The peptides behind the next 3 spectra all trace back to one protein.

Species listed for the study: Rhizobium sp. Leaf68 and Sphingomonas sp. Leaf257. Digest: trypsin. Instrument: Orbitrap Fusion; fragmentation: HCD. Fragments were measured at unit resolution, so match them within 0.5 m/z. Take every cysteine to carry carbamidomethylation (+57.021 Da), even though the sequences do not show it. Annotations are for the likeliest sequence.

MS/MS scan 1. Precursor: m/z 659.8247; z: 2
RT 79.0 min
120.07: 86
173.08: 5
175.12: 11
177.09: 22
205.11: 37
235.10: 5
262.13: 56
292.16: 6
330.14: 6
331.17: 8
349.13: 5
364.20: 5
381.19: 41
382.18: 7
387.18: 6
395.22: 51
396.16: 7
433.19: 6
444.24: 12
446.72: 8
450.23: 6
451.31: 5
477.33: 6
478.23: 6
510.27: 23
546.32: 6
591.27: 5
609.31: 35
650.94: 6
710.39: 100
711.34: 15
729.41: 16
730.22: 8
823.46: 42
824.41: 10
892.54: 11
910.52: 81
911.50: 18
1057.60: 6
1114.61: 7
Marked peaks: y1 175.12, a2 177.09, b2 205.11, b3 262.13, a4 381.19, y3 395.22, y3 isotope 396.16, y8-H2O 2+ 446.72, b5-H2O 478.23, y4 510.27, y5 or b6 609.31, precursor-H2O 2+ 650.94, y6 710.39, y6 isotope 711.34, y7 823.46, y7 isotope 824.41, y8-H2O 892.54, y8 910.52, y8 isotope 911.50, y9 1057.60, y10 1114.61
Matches:
  FGGFSLTVDGYR (99%)

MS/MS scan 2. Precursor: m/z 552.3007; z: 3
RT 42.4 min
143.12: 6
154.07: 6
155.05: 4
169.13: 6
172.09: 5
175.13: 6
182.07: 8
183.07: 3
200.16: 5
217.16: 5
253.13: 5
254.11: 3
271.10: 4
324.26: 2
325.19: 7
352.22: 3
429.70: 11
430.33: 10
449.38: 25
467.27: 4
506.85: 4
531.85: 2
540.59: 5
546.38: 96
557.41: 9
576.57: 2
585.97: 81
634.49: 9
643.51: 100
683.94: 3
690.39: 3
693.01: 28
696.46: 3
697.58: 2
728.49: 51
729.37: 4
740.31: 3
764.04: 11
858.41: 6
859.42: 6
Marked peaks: a2 172.09, y1 175.13, b2-H2O 182.07, b2 200.16, b3-H2O 253.13, b3 271.10, b4-H2O 352.22, y12 3+ 429.70, y8 2+ 449.38, b5-H2O 467.27, y9 2+ 506.85, precursor-H2O 3+ 546.38, y5 557.41, y11 2+ 585.97, y12 2+ 643.51, y13 2+ 693.01, y6-NH3 696.46, y14 2+ 728.49, y15 2+ 764.04
Matches:
  QAAVDGTDAIRPATLR (99%)

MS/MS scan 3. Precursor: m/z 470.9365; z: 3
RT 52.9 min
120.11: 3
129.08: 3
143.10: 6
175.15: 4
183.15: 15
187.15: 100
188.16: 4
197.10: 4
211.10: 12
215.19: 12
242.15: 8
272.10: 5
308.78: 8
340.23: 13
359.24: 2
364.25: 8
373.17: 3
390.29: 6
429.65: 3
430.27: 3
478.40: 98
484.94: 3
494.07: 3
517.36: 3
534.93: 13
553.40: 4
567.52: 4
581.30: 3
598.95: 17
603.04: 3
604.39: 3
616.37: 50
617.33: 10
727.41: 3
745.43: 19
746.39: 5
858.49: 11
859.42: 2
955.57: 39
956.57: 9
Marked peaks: y1 175.15, a2 187.15, b2-H2O 197.10, b2 215.19, b3 272.10, y5 2+ 308.78, y6-H2O 2+ 364.25, y3 390.29, y8 2+ 478.40, y9 2+ 534.93, b6 553.40, y11 2+ 598.95, y5 616.37, y5 isotope 617.33, y6-H2O 727.41, y6 745.43, y6 isotope 746.39, y7 858.49, y7 isotope 859.42, y8 955.57, y8 isotope 956.57
Matches:
  TLGALPLEPEKSR (99%)

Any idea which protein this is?
TonB-dependent receptor (N4G62_01805, A0ABU5LLF3, Sphingomonas sanguinis).

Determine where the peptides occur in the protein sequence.
QAAVDGTDAIRPATLR (99-114), TLGALPLEPEKSR (564-576), FGGFSLTVDGYR (586-597).

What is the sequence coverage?
5% coverage, from 41 of 811 residues.